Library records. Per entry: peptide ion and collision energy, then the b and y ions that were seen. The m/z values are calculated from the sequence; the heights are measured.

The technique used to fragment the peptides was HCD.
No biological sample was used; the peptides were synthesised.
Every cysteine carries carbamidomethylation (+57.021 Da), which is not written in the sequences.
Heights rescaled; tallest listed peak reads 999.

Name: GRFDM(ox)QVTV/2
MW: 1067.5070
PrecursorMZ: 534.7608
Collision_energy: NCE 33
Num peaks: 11
118.086 260 y1
219.134 765 y2
312.134 300 b5 2+
376.163 133 b6 2+
425.697 56 b7 2+
476.221 527 b8 2+
476.225 527 b4
623.261 436 b5
751.319 999 b6
850.388 481 b7
951.435 97 b8

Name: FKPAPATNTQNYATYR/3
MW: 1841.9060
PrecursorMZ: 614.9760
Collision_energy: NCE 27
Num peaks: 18
175.119 210 y1
276.171 654 b2
414.224 92 b8 2+
439.230 308 y3
444.261 117 b4
464.748 109 b9 2+
508.743 103 y8 2+
510.267 765 y4
528.777 95 b10 2+
673.330 471 y5
700.334 600 y12 2+
713.398 107 b7
784.379 341 y14 2+
787.373 999 y6
827.441 153 b8
915.432 339 y7
1016.480 154 y8
1056.547 129 b10

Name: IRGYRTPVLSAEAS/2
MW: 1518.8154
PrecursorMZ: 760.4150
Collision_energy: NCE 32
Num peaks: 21
106.050 41 y1
177.087 52 y2
270.192 123 b2
306.130 28 y3
377.167 13 y4
464.199 17 y5
472.277 59 b8 2+
490.277 19 b4
528.819 123 b9 2+
572.335 106 b10 2+
577.283 27 y6
607.854 121 b11 2+
646.378 69 b5
672.375 999 b12 2+
703.873 80 y13 2+
707.894 430 b13 2+
773.404 66 y8
874.452 25 y9
1030.553 16 y10
1193.616 20 y11
1250.638 207 y12

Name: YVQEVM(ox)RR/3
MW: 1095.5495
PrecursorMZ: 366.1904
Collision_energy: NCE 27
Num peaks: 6
175.119 137 y1
263.139 72 b2
289.166 60 y4 2+
353.687 87 y5 2+
417.716 999 y6 2+
467.250 701 y7 2+

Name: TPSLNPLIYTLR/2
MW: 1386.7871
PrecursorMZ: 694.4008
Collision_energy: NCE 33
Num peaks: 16
175.119 245 y1
199.108 230 b2
286.140 167 b3
288.203 57 y2
389.251 59 y3
399.224 50 b4
438.271 66 y7 2+
513.267 110 b5
552.314 138 y4
643.877 149 y11 2+
665.398 99 y5
778.482 56 y6
875.535 999 y7
989.578 528 y8
1102.662 125 y9
1189.694 179 y10

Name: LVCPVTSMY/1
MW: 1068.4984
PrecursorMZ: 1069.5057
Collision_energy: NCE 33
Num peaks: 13
182.081 37 y1
213.160 333 b2
313.122 289 y2
373.190 999 b3
400.154 40 y3
470.243 216 b4
501.201 133 y4
569.312 98 b5
600.270 112 y5
670.359 35 b6
697.323 392 y6
757.391 26 b7
857.353 81 y7

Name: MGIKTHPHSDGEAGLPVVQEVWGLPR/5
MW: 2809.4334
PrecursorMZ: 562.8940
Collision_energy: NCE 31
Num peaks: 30
175.119 116 y1
189.069 28 b2
272.172 172 y2
314.682 105 y5 2+
383.207 32 b7 2+
385.256 82 y3
430.868 31 b12 3+
442.277 725 y4
454.547 44 b13 3+
473.554 25 b14 3+
511.249 23 b15 3+
543.600 23 b16 3+
628.357 999 y5
640.362 199 y11 2+
645.798 269 b12 2+
668.355 101 b6
681.317 118 b13 2+
709.828 960 b14 2+
727.425 100 y6
765.408 46 b7
766.370 522 b15 2+
814.896 26 b16 2+
856.468 107 y7
864.430 180 b17 2+
913.965 73 b18 2+
977.994 29 b19 2+
984.526 105 y8
1042.515 29 b20 2+
1083.595 133 y9
1182.663 30 y10

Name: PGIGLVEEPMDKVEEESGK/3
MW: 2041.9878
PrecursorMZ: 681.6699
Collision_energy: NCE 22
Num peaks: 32
147.113 65 y1
155.081 503 b2
204.134 43 y2
268.166 481 b3
291.166 130 y3
325.187 188 b4
389.185 28 y7 2+
420.209 80 y4
438.271 388 b5
453.232 227 y8 2+
510.746 59 y9 2+
537.340 238 b6
549.251 41 y5
624.792 631 y11 2+
678.294 158 y6
683.358 145 b13 2+
689.314 329 y12 2+
747.879 68 b14 2+
753.835 392 y13 2+
777.362 170 y7
795.425 246 b8
803.369 775 y14 2+
812.400 41 b15 2+
859.911 243 y15 2+
876.922 53 b16 2+
888.422 999 y16 2+
920.438 43 b17 2+
944.964 266 y17 2+
973.475 404 y18 2+
1020.484 46 y9
1138.545 65 b11
1248.578 50 y11

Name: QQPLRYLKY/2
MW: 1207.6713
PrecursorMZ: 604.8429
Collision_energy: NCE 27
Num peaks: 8
182.081 249 y1
257.124 281 b2
310.176 201 y2
423.260 39 y3
476.784 108 y7 2+
514.306 51 b8 2+
899.510 184 b7
952.561 999 y7

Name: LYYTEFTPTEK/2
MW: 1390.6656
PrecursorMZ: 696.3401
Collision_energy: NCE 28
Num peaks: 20
147.113 31 y1
276.155 50 y2
277.155 759 b2
377.203 40 y3
440.218 81 b3
474.256 910 y4
476.735 12 y8 2+
541.266 37 b4
558.266 58 y9 2+
575.304 277 y5
639.798 6 y10 2+
670.308 13 b5
722.372 401 y6
817.377 4 b6
851.415 420 y7
918.424 5 b7
952.462 797 y8
1115.526 999 y9
1116.525 350 b9
1278.589 134 y10

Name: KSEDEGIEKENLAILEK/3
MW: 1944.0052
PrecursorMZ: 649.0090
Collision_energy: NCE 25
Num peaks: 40
147.113 285 y1
216.134 54 b2
276.155 209 y2
343.726 2 y6 2+
345.177 41 b3
380.180 5 b7 2+
389.239 250 y3
444.701 7 b8 2+
460.204 172 b4
465.269 23 y8 2+
502.324 107 y4
508.748 27 b9 2+
529.316 204 y9 2+
573.270 243 b10 2+
573.361 223 y5
589.246 84 b5
593.838 117 y10 2+
630.291 80 b11 2+
646.268 88 b6
650.380 10 y11 2+
678.890 173 y12 2+
686.445 86 y6
686.833 104 b12 2+
722.352 132 b13 2+
743.412 247 y13 2+
759.352 191 b7
778.894 202 b14 2+
800.488 171 y7
800.925 102 y14 2+
835.436 120 b15 2+
865.446 147 y15 2+
888.395 180 b8
899.957 180 b16 2+
908.962 999 y16 2+
929.530 180 y8
1016.490 49 b9
1057.625 53 y9
1145.532 9 b10
1186.668 32 y10
1356.773 6 y12

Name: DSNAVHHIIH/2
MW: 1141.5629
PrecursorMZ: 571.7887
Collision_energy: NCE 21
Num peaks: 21
156.077 999 y1
203.066 29 b2
269.161 208 y2
317.109 54 b3
378.219 23 y6 2+
382.245 69 y3
388.146 248 b4
413.738 42 y7 2+
437.712 36 b8 2+
470.759 156 y8 2+
487.215 119 b5
494.254 111 b9 2+
514.275 363 y9 2+
519.304 187 y4
624.274 151 b6
656.363 381 y5
755.431 144 y6
761.333 83 b7
826.468 60 y7
874.417 217 b8
987.501 849 b9

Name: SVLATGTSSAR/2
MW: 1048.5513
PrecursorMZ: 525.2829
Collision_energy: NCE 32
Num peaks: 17
175.119 43 y1
187.108 769 b2
246.156 14 y2
300.192 429 b3
333.188 36 y3
340.172 38 y7 2+
371.229 88 b4
375.691 4 y8 2+
420.220 91 y4
432.233 15 y9 2+
472.277 21 b5
521.268 119 y5
578.289 580 y6
630.346 4 b7
679.337 999 y7
750.374 903 y8
863.458 672 y9

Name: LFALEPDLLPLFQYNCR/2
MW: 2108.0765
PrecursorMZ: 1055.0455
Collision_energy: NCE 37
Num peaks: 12
175.119 167 y1
261.160 999 b2
332.197 572 b3
335.150 53 y2
612.256 66 y4
740.314 44 y5
887.383 55 y6
1097.520 961 y8
1210.604 82 y9
1323.688 324 y10
1438.715 48 y11
1535.767 653 y12